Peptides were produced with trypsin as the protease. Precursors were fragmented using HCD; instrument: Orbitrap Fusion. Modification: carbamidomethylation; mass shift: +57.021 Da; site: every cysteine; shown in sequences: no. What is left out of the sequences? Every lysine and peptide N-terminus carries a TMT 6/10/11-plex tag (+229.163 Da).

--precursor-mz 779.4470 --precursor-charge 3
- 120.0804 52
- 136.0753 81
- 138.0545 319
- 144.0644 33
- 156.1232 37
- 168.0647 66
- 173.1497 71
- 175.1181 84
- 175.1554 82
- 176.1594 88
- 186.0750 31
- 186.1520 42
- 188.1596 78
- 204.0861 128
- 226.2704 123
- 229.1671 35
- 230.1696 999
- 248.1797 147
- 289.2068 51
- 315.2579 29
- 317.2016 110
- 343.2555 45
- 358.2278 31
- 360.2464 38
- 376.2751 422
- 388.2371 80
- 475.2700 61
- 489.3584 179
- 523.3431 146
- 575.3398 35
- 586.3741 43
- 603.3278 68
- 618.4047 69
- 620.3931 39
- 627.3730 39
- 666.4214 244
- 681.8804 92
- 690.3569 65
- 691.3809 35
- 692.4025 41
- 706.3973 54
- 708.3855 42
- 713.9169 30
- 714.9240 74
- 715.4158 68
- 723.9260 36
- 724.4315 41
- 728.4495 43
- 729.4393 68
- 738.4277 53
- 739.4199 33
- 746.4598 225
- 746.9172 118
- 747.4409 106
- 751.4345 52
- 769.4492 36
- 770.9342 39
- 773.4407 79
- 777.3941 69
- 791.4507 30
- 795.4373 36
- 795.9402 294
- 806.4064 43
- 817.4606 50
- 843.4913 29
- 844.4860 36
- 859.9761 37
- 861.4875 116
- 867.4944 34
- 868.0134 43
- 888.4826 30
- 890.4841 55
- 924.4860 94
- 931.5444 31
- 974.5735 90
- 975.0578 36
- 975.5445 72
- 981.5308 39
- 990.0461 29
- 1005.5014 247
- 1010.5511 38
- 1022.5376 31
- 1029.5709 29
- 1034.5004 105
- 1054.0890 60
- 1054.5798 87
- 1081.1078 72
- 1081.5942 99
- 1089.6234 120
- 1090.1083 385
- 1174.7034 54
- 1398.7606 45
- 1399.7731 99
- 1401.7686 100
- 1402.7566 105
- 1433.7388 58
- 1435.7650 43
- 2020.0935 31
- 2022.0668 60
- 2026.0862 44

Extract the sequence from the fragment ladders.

Precursor m/z = 779.4470, charge = 3+, neutral mass = 2335.319 Da.

y series read C-terminus first; origin at water plus a proton (19.018):
y1 376.2751: +357.2573 = K(+229.16)
y2 489.3584: +113.0833 = L/I
y3 618.4047: +129.0463 = E
y4 746.4598: +128.0551 = Q
y5 861.4875: +115.0277 = D
y6 974.5735: +113.0860 = L/I
MH+ exceeds the last y ion by 1361.75, corresponding to a gap that this step does not resolve

b ions read from the N-terminal end; the starting point is a proton (1.007):
b1 317.2016: +316.1943 = S with the terminal +229.16
b2 388.2371: +71.0355 = A
b3 475.2700: +87.0329 = S
b4 603.3278: +128.0578 = Q
b5 690.3569: +87.0291 = S
b6 777.3941: +87.0372 = S
b7 890.4841: +113.0900 = L/I
b8 1005.5014: +115.0173 = D

b 1005.5014 plus y 974.5735 differs from the neutral mass plus two protons by 357.26 = K(+229.16)

The matching sequence is SASQSSLDKLDQELK, which has a calculated mass of 2335.320 Da. The ladders do not distinguish L from I.

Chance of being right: 0.99
Explained peaks:
- y1, 376.28
- y2, 489.36
- y3, 618.40
- y4, 746.46
- y5, 861.49
- y6, 974.57
- y7++, 666.42
- y8++, 723.93
- y11++, 867.49
- y12++, 931.54
- y13++, 975.06
- y14, 2020.09
- y14++, 1010.55
- b1, 317.20
- b2, 388.24
- b3, 475.27
- b4, 603.33
- b5, 690.36
- b6, 777.39
- b7, 890.48
- b8, 1005.50
- b9++, 681.88
- b10++, 738.43
- b11++, 795.94
- b12++, 859.98
- b13++, 924.49
- y4-H2O, 728.45
- y4-NH3, 729.44
- y5-H2O, 843.49
- y8-H2O++, 714.92
- y8-NH3++, 715.42
- a1, 289.21
- a2, 360.25
- p-H2O+++, 773.44
- LDK internal, 586.37
- tag ion, 230.17
- y8++ isotope, 724.43